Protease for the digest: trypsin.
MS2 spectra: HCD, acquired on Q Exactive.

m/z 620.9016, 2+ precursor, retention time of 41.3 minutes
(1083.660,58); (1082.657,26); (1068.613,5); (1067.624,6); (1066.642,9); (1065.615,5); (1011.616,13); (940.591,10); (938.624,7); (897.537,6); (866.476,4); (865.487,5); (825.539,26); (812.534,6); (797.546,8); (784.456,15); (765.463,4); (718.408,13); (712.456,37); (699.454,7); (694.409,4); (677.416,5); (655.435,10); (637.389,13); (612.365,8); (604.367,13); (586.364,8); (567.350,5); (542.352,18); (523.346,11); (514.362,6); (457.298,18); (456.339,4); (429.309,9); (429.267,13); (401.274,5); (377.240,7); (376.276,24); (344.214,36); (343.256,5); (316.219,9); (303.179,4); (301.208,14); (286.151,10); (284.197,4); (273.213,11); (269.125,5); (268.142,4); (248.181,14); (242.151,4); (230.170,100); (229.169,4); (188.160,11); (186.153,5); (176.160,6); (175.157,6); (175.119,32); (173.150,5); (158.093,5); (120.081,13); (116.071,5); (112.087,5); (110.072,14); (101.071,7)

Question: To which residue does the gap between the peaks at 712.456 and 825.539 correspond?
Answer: The step is 113.083; leucine or isoleucine (L/I) has residue mass 113.084 and matches it.

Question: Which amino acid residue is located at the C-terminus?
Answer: The residue is arginine (R).

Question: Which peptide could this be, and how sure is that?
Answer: [TMT6plex]-AQLLGLIQR
P(correct): 99%

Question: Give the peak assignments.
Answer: {"175.119": "y1 +R", "303.179": "y2 +Q", "586.364": "y5 +GLI", "699.454": "y6 +L", "812.534": "y7 +L", "940.591": "y8 +Q", "301.208": "b1 +[TMT6plex]-A", "429.267": "b2 +Q", "542.352": "b3 +L", "655.435": "b4 +L", "712.456": "b5 +G", "825.539": "b6 +L", "938.624": "b7 +I", "158.093": "y1-NH3", "286.151": "y2-NH3", "273.213": "a1", "401.274": "a2", "514.362": "a3", "797.546": "a6", "284.197": "internal-LLG", "101.071": "imm. Q", "112.087": "imm. R-NH3", "230.170": "intact tag"}

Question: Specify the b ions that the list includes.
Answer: b1, b2, b3, b4, b5, b6 and b7.